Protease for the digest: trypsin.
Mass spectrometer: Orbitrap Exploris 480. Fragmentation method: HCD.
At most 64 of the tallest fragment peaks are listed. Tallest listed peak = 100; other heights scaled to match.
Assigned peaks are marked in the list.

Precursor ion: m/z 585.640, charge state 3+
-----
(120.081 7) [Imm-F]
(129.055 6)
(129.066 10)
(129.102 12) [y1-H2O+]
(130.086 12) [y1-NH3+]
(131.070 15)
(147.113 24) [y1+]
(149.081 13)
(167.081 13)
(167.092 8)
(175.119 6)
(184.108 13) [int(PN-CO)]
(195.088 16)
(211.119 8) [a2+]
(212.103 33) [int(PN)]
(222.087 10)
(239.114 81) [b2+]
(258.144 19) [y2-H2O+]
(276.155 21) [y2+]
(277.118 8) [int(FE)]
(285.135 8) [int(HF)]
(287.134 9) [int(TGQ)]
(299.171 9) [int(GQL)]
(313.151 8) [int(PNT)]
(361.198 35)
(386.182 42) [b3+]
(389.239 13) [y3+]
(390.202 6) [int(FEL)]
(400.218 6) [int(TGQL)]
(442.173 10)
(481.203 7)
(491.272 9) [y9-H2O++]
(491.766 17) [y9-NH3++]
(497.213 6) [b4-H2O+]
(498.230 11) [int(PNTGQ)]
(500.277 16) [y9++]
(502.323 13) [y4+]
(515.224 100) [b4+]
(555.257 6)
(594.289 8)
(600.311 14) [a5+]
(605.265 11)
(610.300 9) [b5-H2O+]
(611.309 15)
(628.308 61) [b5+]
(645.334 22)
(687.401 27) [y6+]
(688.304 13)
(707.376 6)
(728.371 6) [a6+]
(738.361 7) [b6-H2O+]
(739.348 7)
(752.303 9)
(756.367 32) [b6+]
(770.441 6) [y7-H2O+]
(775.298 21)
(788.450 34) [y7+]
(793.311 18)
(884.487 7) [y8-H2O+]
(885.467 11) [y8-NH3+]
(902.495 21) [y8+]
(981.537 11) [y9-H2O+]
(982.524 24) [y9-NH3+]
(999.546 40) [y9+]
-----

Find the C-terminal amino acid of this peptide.
K (lysine).

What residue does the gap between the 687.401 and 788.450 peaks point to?
A residue mass of 101.048, that of threonine (T), matches the observed gap of 101.049.

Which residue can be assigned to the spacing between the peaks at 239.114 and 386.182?
The match is phenylalanine (F): gap 147.068, residue mass 147.068.

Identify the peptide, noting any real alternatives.
THFELQPNTGQLIEK - 0.99

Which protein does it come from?
Uncharacterized protein (Mp_1g20470, A0AAF6ASA7), residues 824 to 838 (other genes whose proteins hold it: 1).

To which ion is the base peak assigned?
At m/z 515.224: b4+, corresponding to the first 4 residues (THFE), charge 1+.

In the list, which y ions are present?
y1, y2, y3, y4, y6, y7, y8 and y9.

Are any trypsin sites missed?
None present.